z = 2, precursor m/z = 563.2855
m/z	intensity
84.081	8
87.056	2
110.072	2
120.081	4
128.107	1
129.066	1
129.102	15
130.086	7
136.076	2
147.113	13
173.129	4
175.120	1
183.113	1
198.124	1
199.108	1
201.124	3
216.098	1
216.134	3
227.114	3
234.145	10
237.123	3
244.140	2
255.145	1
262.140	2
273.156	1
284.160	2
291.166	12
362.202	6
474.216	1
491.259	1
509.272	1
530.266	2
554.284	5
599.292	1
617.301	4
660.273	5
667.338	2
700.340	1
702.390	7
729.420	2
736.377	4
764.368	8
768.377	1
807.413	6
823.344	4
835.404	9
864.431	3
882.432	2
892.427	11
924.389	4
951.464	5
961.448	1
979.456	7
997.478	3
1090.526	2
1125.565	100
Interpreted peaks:
84.081  Imm-K-17
87.056  Imm-N
120.081  Imm-F
129.102  y1-18
130.086  y1-17
147.113  y1
216.098  int AGS
216.134  y2-18
227.114  b2-17
234.145  y2
244.140  b2
273.156  y3-18
291.166  y3
362.202  y4
491.259  y5-18
509.272  y5
530.266  b5
554.284  precursor-18^2
599.292  b6-18
617.301  b6
667.338  y7
736.377  a7
764.368  b7
807.413  a8
835.404  b8
864.431  a9
882.432  y9
892.427  b9
951.464  a10
961.448  b10-18
979.456  b10
1125.565  precursor
Likeliest peptide: SRNTASFAGSK (99%)
Modifications: none
Elemental formula: C46H76N16O17
Matched intensity: 83%
Cleavages seen: 8 of 10
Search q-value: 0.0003
Taxon: Saccharomyces cerevisiae
Precursor neutral mass: 1124.556 Da
Order not shown by the fragments: S1-R2, N3-T4

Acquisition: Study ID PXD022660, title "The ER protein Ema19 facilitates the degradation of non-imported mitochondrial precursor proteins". The study covers Chlamydomonas reinhardtii and Saccharomyces cerevisiae. Conditions of this sample: material: cell lysate; medium: full medium with 2% glucose; extract: GFP-Trap co-immunoprecipitation, on-bead tryptic digest. The enzyme used for digestion was trypsin. Instrument used: Q Exactive HF. Fragment m/z values are singly charged equivalents where a charge could be assigned, and as recorded otherwise.